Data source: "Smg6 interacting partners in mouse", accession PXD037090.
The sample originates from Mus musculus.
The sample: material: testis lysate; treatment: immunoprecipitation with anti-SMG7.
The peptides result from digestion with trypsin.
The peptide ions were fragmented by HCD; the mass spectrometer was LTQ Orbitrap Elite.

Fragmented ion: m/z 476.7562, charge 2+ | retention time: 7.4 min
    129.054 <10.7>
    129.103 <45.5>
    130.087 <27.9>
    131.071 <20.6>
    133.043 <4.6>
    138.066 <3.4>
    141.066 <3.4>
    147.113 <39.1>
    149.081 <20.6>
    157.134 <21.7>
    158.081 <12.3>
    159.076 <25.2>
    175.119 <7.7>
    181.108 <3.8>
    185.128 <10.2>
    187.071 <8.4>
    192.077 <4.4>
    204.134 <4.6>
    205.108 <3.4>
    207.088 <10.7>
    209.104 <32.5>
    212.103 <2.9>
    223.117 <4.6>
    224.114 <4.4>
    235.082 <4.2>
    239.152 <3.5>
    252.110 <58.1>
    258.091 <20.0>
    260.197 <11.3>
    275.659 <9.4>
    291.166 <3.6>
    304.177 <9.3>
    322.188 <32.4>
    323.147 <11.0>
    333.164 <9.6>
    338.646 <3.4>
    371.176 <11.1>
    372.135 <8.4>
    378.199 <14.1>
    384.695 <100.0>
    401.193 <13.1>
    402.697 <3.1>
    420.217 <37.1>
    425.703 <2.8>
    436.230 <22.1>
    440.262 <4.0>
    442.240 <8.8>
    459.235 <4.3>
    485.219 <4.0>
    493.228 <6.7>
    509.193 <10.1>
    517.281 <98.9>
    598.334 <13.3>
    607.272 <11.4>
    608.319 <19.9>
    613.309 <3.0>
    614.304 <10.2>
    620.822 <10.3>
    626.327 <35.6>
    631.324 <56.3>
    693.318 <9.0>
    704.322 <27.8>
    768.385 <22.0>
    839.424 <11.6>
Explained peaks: 147.113 is y1; 260.197 is y2; 517.281 is y4; 631.324 is y5; 768.385 is y6; 384.695 is y6^2; 839.424 is y7; 420.217 is y7^2; 185.128 is b2; 322.188 is b3; 436.230 is b4; 693.318 is b6; 129.103 is y1-H2O; 130.087 is y1-NH3; 614.304 is y5-NH3; 304.177 is b3-H2O; 338.646 is b6-NH3^2; 157.134 is a2; 181.108 is internal-AH-CO; 209.104 is internal-AH; 212.103 is internal-NP; 224.114 is internal-HN-CO; 252.110 is internal-HN; 258.091 is internal-PC[+57.0215]; 323.147 is internal-AHN; 371.176 is internal-PC[+57.0215]I; 372.135 is internal-NPC[+57.0215]; 485.219 is internal-NPC[+57.0215]I; 509.193 is internal-HNPC[+57.0215]; 133.043 is Imm-C(cam)
Assignment: LAHNPC[+57.0215]IK (99%)
Elemental formula: C41H69N13O11S | Bonds covered: 6 of 7 | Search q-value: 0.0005 | Protein match: GLIPR1-like protein 1 (Glipr1l1, Q9DAG6) | Species: Mus musculus
Looks chimeric with: DAVRPSPPNDSSGK [z=3] - 187.071 is b2; 204.134 is y2; 291.166 is y3; 378.199 is y4; 442.240 is b4; 493.228 is y5; 607.272 is y6; 626.327 is b6; 704.322 is y7